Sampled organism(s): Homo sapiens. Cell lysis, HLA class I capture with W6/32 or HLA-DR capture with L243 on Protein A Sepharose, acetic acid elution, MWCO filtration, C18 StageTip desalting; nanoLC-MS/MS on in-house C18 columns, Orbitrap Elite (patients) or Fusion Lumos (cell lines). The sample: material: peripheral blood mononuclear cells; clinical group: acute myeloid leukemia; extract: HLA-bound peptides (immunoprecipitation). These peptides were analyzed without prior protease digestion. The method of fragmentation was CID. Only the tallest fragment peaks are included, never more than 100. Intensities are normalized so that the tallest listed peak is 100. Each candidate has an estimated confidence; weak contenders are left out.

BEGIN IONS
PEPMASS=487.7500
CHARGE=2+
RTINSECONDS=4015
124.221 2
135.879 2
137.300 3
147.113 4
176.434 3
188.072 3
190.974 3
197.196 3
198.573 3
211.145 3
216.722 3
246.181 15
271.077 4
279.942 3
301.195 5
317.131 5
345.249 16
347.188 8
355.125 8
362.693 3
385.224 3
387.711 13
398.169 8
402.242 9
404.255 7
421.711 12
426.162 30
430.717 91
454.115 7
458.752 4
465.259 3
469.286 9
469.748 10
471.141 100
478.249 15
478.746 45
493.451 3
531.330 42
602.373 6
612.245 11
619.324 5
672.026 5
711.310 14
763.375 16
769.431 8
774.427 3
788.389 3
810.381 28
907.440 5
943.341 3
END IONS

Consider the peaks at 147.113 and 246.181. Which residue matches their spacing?
Observed difference: 99.068. Matching residue: valine (V). Residue mass: 99.068.

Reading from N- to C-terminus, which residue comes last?
Residue: lysine (K).

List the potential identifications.
EADGAWVVK
Probability correct: 99%

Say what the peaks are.
y(1) = 147.113, y(2) = 246.181, y(3) = 345.249, b(4)-H2O = 355.125, internal WVV = 385.224, y(7)^2 = 387.711, b(5)-H2O = 426.162, parent-H2O^2 = 478.746, y(4) = 531.330, y(5) = 602.373, b(6)-H2O = 612.245, b(7)-H2O = 711.310, y(7) = 774.427, b(8)-H2O = 810.381

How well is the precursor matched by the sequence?
The mass error is -1.5 ppm, as the calculated m/z is 487.7507.

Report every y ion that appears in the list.
y1, y2, y3, y4, y5 and y7.

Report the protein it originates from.
Serine/threonine-protein kinase 38-like (STK38L, Q9Y2H1), residues 144 to 152.

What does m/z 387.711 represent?
m/z 387.711, ion y(7)^2, the last 7 residues (DGAWVVK), charge 2+.